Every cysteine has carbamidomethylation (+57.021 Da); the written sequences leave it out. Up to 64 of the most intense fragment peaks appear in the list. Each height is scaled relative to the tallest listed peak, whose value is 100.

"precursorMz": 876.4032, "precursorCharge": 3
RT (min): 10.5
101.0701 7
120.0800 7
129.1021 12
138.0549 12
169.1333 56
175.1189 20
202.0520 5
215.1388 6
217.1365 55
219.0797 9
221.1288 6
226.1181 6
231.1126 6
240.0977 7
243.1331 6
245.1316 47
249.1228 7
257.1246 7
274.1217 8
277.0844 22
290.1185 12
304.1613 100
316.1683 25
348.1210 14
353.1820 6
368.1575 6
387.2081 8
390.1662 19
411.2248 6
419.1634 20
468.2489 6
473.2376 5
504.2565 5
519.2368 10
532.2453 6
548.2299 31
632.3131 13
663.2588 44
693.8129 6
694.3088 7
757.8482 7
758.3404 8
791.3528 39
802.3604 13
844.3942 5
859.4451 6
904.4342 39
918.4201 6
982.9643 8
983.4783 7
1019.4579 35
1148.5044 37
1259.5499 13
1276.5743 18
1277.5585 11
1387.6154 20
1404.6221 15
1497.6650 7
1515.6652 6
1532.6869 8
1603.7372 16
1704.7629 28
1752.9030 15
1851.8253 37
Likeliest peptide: LMAAM[Oxidation]EIFTAQQQEDIKDEDER (confidence 99%)
PTMs: oxidation on M5; Calculated monoisotopic mass: 2626.1891 Da; Precursor error: -0.5 ppm; Bonds covered: 17 of 21; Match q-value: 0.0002; Measured neutral mass: 2626.188 Da; Residues the ladder does not order: L1-M2, M5-I7, E19-D20
Assigned peaks:
- y2, 304.1613
- a2, 217.1365
- b2, 245.1316
- y5, 663.2588
- y6, 791.3528
- y7, 904.4342
- y15, 1851.8253
- y9, 1148.5044
- y8, 1019.4579
- y4, 548.2299
- y14, 1704.7629
- b3, 316.1683
- int M[Oxidation]E, 277.0844
- y1, 175.1189
- int M[Oxidation]EI, 390.1662
- y10, 1276.5743
- y13, 1603.7372
- y11, 1404.6221
- int AM[Oxidation]E, 348.1210
- y10-NH3, 1259.5499
- y13^2+, 802.3604
- int AAM[Oxidation], 290.1185
- int AM[Oxidation], 219.0797
- y12, 1532.6869
- y12-NH3^2+, 758.3404
- int MAA, 274.1217
- b17^2+, 982.9643
- b4, 387.2081
- int QQ, 257.1246
- int FT, 249.1228
- imm. Q, 101.0701
- imm. F, 120.0800
- y11-NH3^2+, 694.3088
- y12-H2O^2+, 757.8482
- int EI-CO, 215.1388
- y12-NH3, 1515.6652
- int FT-CO, 221.1288
- int EI, 243.1331
- y11-H2O^2+, 693.8129
- int FT-H2O, 231.1126

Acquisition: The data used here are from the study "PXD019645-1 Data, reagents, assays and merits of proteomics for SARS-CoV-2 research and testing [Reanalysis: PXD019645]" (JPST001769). The peptides result from digestion with trypsin. Measurements were performed with Orbitrap Fusion Lumos as the instrument.